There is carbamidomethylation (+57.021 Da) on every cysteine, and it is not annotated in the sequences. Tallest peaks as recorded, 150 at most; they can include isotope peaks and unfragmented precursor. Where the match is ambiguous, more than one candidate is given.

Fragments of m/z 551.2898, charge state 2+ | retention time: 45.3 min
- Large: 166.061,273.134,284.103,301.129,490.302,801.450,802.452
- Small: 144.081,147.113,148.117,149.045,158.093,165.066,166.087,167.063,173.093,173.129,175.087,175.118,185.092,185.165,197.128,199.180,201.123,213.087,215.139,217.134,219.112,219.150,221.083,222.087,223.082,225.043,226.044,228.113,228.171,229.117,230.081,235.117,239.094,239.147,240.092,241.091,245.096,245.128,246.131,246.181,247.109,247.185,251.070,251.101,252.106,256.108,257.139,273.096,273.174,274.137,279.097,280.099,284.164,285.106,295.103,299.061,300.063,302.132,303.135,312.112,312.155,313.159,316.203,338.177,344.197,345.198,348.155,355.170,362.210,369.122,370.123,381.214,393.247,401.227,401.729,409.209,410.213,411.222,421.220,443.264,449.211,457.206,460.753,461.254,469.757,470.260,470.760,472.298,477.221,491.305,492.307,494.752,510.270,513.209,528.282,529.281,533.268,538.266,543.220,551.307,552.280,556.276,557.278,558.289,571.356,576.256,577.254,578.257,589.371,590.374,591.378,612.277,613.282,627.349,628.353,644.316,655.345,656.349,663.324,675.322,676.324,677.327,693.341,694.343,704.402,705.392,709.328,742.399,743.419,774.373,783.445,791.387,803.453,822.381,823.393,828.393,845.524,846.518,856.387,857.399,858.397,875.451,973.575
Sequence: YHPDVPFVK
Assignment confidence: near certain, 99%
Calculated monoisotopic mass: 1100.5655 Da | Precursor mass error: -0.4 ppm | Intensity explained: 68% | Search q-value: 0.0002 | Protein match: Band 3 anion transport protein (Slc4a1, P04919) | Precursor neutral mass: 1100.565 Da | Stretches of unproven order: none
Explained peaks: b2 at 301.129 | y7 at 801.450 | y4 at 490.302 | a2 at 273.134 | y7 M+1 at 802.452 | y5 at 589.371 | b2 M+1 at 302.132 | y1 at 147.113 | int(VPF) at 344.197 | int(PF) at 245.128 | int(PDV) at 312.155 | y4 M+1 at 491.305 | int(PDVPF) at 556.276 | y2 at 246.181 | int(PD) at 213.087 | int(PDVPFV) at 655.345 | y5 M+1 at 590.374 | b5 at 612.277 | y7 M+2 at 803.453 | a2 M+1 at 274.137 | y8^2 at 469.757 | int(PDVPF) M+1 at 557.278 | int(PDVP) at 409.209 | int(PF-CO) at 217.134 | y8^2 M+1 at 470.260 | y6 at 704.402 | int(PDVPFV) M+1 at 656.349 | int(VPF) M+1 at 345.198 | y3 at 393.247 | y7^2 at 401.227 | y7^2 M+1 at 401.729 | b5 M+1 at 613.282 | y8-H2O^2 at 460.753 | int(VP) at 197.128 | y2 M+1 at 247.185 | b6^2 at 355.170 | int(PDV) M+1 at 313.159 | y7-H2O at 783.445 | y4 M+2 at 492.307 | int(PF) M+1 at 246.131 | y2-H2O at 228.171 | b4 at 513.209 | y8^2 M+2 at 470.760 | b2 M+2 at 303.135 | int(HP) at 235.117 | y5 M+2 at 591.378 | int(HPDV) at 449.211 | int(VPFV) at 443.264 | y1 M+1 at 148.117 | b6 at 709.328 | int(PD-CO) at 185.092 | int(PDVP) M+1 at 410.213

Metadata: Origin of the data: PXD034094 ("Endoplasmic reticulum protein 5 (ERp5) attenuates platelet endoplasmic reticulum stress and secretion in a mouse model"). Taxon: Mus musculus. Conditions of this sample: genotype: wild type; material: platelet releasate; treatment: thrombin 0.5 U/ml; time: 5 min; sex: male. Enzyme: trypsin. Acquisition details: instrument Q Exactive HF, fragmentation HCD.